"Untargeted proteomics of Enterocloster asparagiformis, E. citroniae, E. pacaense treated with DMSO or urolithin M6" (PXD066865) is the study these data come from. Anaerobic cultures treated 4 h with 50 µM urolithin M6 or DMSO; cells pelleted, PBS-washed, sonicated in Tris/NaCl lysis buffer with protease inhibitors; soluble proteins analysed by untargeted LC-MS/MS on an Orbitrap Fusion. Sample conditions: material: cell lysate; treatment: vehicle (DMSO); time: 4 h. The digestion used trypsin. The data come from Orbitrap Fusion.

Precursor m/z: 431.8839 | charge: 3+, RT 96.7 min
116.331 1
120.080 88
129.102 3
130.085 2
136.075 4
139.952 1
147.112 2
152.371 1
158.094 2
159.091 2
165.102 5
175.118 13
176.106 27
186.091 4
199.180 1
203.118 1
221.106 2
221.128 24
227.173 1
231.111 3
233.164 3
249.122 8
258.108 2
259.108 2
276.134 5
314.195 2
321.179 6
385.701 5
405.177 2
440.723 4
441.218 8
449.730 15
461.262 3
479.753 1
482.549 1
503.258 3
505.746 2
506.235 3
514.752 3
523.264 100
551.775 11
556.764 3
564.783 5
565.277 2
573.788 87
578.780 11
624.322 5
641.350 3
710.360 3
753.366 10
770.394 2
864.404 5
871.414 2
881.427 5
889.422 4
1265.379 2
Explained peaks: 120.080: immonium F; 136.075: immonium Y; 158.094: y(1)-NH3; 175.118: y(1); 221.128: a(2); 231.111: b(2)-H2O; 249.122: b(2); 258.108: int QE; 276.134: int FQ; 314.195: y(2)-NH3; 321.179: y(4)^2; 385.701: y(5)^2; 405.177: int FQE; 440.723: y(6)-H2O^2; 441.218: y(6)-NH3^2; 449.730: y(6)^2; 461.262: y(3)-NH3; 506.235: b(4)-H2O; 514.752: y(7)-NH3^2; 523.264: y(7)^2; 564.783: y(8)-H2O^2; 565.277: y(8)-NH3^2; 573.788: y(8)^2; 624.322: y(4)-NH3; 641.350: y(4); 753.366: y(5)-NH3; 770.394: y(5); 881.427: y(6)-NH3
Matches:
* FTFQEYFRR [99%]
Modified residues: none
Formula: C62H84N16O15
Cleavages seen: 6 of 8
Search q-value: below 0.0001
Stretches of unproven order: Y6-R8